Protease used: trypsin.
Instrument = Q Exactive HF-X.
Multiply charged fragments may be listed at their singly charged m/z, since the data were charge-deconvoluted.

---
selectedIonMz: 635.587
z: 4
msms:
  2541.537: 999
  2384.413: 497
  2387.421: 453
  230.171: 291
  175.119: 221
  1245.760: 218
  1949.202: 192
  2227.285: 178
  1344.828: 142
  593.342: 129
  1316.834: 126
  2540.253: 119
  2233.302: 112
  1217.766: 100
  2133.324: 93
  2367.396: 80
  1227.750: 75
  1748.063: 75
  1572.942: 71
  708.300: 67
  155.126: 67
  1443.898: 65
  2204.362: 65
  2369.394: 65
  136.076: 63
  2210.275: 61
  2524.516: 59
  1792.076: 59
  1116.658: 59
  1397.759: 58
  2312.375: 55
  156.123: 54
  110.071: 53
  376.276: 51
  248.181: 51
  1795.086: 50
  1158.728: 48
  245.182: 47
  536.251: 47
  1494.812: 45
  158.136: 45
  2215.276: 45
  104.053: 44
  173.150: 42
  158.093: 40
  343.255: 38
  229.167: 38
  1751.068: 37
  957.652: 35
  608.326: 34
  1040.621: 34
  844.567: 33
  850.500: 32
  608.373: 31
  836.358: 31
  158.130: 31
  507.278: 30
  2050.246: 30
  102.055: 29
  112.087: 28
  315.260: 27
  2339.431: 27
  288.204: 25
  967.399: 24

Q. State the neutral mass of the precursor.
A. M = (m/z − 1.00728) × 4 = 2538.319 Da.

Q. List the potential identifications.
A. {"(ac)-SK(tmt)K(tmt)ISGGSVVEMQGDEMTR": "99%"}

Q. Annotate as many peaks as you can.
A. 175.119 is y_1 +R | 536.251 is y_4 +EMT | 708.300 is y_6 +GD | 836.358 is y_7 +Q | 967.399 is y_8 +M | 844.567 is b_3 +(ac)-SK(tmt)K(tmt) | 957.652 is b_4 +I | 1158.728 is b_7 +SGG | 1245.760 is b_8 +S | 1344.828 is b_9 +V | 1443.898 is b_10 +V | 1572.942 is b_11 +E | 158.093 is y_1-NH3 | 1227.750 is b_8-H2O | 102.055 is a_1 | 1217.766 is a_8 | 1316.834 is a_9 | 104.053 is imm(M) | 112.087 is imm(R-NH3) | 230.171 is tag ion

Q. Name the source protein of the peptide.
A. Isocitrate dehydrogenase [NADP] cytoplasmic (IDH1, O75874), residues 2 to 20.

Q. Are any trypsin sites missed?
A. Yes; the enzyme missed 2, after K2 and K3.

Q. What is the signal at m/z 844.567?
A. At m/z 844.567 the ion is b_3, which denotes the first 3 residues (SKK), charge 1+.

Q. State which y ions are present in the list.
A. y1, y4, y6, y7 and y8.